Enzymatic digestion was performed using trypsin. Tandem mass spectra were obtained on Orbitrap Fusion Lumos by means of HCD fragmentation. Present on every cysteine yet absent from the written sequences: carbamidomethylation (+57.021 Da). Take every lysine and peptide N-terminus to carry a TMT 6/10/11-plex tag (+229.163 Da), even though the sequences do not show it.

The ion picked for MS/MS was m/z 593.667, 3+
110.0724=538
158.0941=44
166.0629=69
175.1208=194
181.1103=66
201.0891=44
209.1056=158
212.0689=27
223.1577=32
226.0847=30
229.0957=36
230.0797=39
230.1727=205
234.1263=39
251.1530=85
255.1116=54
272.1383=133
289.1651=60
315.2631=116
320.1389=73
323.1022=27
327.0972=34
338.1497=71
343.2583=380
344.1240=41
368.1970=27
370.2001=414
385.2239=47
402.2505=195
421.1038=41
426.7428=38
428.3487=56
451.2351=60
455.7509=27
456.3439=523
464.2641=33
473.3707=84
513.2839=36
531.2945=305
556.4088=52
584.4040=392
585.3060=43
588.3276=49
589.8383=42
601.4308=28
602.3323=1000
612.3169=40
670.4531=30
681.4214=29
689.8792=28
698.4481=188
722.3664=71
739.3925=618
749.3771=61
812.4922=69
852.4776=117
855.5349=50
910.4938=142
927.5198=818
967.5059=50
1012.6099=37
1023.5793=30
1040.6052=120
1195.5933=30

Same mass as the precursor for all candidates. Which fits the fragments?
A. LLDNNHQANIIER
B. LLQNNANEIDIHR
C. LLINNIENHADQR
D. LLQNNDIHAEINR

LLQNNDIHAEINR, labeled D.

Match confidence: 0.99
Explained peaks:
* 602.3323 = y5
* 927.5198 = b6
* 739.3925 = y6
* 110.0724 = imm H
* 456.3439 = b2
* 370.2001 = y6(2+)
* 584.4040 = b3
* 343.2583 = b1
* 531.2945 = y4
* 230.1727 = tag ion
* 402.2505 = y3
* 175.1208 = y1
* 698.4481 = b4
* 209.1056 = internal HA
* 910.4938 = b6-17
* 272.1383 = y2-17
* 1040.6052 = b7
* 852.4776 = y7
* 315.2631 = a1
* 251.1530 = internal IH
* 320.1389 = internal HAE-18
* 722.3664 = y6-17
* 338.1497 = internal HAE
* 812.4922 = b5
* 181.1103 = internal HA-28
* 289.1651 = y2
* 451.2351 = internal IHAE
* 428.3487 = a2
* 556.4088 = a3
* 967.5059 = y8
* 385.2239 = y3-17
* 201.0891 = internal AE
* 158.0941 = y1-17
* 585.3060 = y5-17
* 344.1240 = internal NND
* 230.0797 = internal ND
* 426.7428 = y7(2+)
* 1012.6099 = a7
* 513.2839 = y4-18
* 229.0957 = internal NN
* 223.1577 = internal IH-28
* 670.4531 = a4
* 1023.5793 = b7-17
* 1195.5933 = y10
* 681.4214 = b4-17